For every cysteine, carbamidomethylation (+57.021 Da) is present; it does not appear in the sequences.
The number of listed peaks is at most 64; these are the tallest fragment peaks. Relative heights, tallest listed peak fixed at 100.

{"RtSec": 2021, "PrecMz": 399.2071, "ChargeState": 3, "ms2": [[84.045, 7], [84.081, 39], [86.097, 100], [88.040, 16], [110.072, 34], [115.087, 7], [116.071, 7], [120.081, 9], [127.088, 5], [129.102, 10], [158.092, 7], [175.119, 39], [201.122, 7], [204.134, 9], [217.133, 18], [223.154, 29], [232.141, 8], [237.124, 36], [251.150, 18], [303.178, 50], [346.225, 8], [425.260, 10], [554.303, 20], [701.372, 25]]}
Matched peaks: {"imm(E-H2O)": 84.045, "imm(L/I)": 86.097, "imm(D)": 88.040, "imm(H)": 110.072, "y1-NH3+": 158.092, "y1+": 175.119, "a2+": 223.154, "y2+": 232.141, "b2+": 251.150, "y3+": 303.178, "b3-H2O+": 346.225}
Rank 1: HILEGDDIAGR
Reliability: fairly confident
Runners-up: nothing close
PTMs: none; Molecular formula: C50H82N16O18; Monoisotopic mass: 1194.5993 Da; Share of listed intensity explained: 61%; Backbone bonds with an ion: 4 of 10; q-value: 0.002; Neutral mass: 1194.599 Da; Residues the ladder does not order: H1-I2, L3-I8

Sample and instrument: Sample organism: Microbacterium sp. LEw-1055. Experimental condition: strain: Viu22. Proteolysis was carried out with trypsin. Acquisition instrument: Q Exactive HF.